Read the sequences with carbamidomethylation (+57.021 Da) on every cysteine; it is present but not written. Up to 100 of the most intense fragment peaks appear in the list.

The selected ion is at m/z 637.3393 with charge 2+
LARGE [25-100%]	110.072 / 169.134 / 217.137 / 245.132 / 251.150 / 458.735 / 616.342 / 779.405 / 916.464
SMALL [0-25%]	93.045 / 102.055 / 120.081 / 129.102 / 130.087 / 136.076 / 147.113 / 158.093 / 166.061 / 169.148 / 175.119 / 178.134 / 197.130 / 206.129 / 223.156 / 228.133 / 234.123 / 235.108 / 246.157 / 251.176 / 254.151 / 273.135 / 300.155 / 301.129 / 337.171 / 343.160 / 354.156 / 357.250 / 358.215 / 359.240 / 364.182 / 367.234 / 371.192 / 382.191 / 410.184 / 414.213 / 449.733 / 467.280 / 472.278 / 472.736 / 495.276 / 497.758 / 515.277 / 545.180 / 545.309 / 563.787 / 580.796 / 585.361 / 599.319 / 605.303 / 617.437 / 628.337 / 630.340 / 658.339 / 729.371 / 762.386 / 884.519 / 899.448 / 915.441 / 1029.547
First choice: LMLHYAGELAR
Posterior probability: 99%
PTMs: none
Molecular formula: C57H92N16O15S
Intensity explained: 84%
Backbone bonds with an ion: 9 of 10
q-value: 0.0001
Taxon: Helicobacter pylori
Residues whose order the peaks leave open: G7-E8
Matched peaks: 102.055 Imm-E, 110.072 Imm-H, 136.076 Imm-Y, 158.093 y1-NH3, 175.119 y1, 217.137 a2, 223.156 int. LH-CO, 235.108 int. YA, 245.132 b2, 246.157 y2, 251.150 int. LH, 273.135 int. HY-CO, 300.155 int. GEL, 301.129 int. HY, 358.215 b3, 359.240 y3, 371.192 int. AGEL, 382.191 int. MLH, 414.213 int. LHY, 449.733 y8-H2O²⁺, 458.735 y8²⁺, 467.280 a4, 495.276 b4, 515.277 y9²⁺, 545.309 y5, 580.796 y10²⁺, 599.319 y6-NH3, 616.342 y6, 628.337 precursor-H2O²⁺, 630.340 a5, 658.339 b5, 729.371 b6, 779.405 y7, 915.441 b8, 916.464 y8, 1029.547 y9

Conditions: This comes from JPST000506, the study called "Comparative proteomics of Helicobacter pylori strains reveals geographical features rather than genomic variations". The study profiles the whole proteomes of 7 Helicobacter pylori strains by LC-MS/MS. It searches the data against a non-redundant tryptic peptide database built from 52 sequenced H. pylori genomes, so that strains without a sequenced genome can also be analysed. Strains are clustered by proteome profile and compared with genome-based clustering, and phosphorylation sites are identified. Digested with trypsin.